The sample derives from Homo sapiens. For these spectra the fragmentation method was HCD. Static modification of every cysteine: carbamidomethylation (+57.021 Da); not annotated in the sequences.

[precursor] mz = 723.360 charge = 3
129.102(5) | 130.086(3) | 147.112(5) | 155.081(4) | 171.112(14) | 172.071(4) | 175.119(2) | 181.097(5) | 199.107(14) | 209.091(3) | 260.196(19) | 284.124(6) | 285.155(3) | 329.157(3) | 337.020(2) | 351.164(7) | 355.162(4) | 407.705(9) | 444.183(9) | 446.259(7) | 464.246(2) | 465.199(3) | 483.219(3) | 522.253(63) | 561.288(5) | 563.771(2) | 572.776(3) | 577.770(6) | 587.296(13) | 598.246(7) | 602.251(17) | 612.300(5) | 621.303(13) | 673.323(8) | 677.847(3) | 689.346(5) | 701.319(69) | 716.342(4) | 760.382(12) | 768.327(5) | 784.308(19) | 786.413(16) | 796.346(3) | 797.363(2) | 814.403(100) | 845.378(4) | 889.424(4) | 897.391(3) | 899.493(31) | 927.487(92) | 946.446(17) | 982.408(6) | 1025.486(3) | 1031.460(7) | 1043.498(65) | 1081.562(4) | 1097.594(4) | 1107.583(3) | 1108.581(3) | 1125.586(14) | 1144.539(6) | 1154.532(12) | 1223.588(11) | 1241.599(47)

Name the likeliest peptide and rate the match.
RGDDTGVLLPTPGEAQDADLK
Confidence in the match: 90%
Alternatives: nothing close

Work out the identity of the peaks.
mz,ion
147.11,y(1)
260.20,y(2)
446.26,y(4)
561.29,y(5)
689.35,y(6)
760.38,y(7)
889.42,y(8)
946.45,y(9)
1043.50,y(10)
522.25,y(10)++
1144.54,y(11)
572.78,y(11)++
1241.60,y(12)
621.30,y(12)++
677.85,y(13)++
329.16,b(3)
444.18,b(4)
602.25,b(6)
701.32,b(7)
351.16,b(7)++
814.40,b(8)
407.71,b(8)++
927.49,b(9)
464.25,b(9)++
1125.59,b(11)
129.10,y(1)-H2O
130.09,y(1)-NH3
1025.49,y(10)-H2O
563.77,y(11)-H2O++
1223.59,y(12)-H2O
612.30,y(12)-H2O++
1107.58,b(11)-H2O
673.32,a(7)
786.41,a(8)
899.49,a(9)
1097.59,a(11)
155.08,internal PG
171.11,internal PT-CO
181.10,internal PT-H2O
199.11,internal PT
284.12,internal PGE
355.16,internal PGEA
483.22,internal PGEAQ
598.25,internal PGEAQD
1108.58,b(11)-H2O isotope